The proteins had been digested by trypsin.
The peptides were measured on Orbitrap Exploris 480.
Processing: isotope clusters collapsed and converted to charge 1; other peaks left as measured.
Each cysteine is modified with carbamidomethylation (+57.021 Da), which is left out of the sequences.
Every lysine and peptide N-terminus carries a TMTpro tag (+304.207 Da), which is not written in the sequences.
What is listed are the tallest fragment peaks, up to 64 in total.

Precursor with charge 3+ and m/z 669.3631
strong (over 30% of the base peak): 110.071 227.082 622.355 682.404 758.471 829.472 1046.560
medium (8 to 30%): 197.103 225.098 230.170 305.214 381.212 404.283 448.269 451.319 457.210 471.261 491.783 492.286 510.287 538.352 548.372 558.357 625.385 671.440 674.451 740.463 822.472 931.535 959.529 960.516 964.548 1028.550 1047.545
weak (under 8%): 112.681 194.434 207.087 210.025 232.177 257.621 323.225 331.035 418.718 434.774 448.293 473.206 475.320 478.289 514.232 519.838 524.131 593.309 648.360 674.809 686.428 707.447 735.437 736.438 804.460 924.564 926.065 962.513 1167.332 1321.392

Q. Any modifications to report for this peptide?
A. Yes. Modification list: oxidation on M3.

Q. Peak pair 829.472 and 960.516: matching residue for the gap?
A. The gap equals 131.044 and corresponds to methionine (M), which has a residue mass of 131.040.

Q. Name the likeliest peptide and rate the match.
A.
1. VAM[+15.9949]LSHSMFGSSK | 99%

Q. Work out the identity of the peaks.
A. imm H at 110.071, y4 at 682.404, b5-CH4SO at 758.471, b7 at 1046.560, b3 at 622.355, y5 at 829.472, y7 at 1047.545, b7-H2O at 1028.550, intact tag at 305.214, y3 at 625.385, y1 at 451.319, b5 at 822.472, y6 at 960.516, y2 at 538.352, a6 at 931.535, b6 at 959.529, b1 at 404.283, int(SH) at 225.098, b4-CH4SO at 671.440, int(SH-CO) at 197.103, b3-CH4SO at 558.357, b6-H2O 2+ at 471.261, b2 at 475.320, a4 at 707.447, b5-H2O at 804.460, b4 at 735.437, int(SH-H2O) at 207.087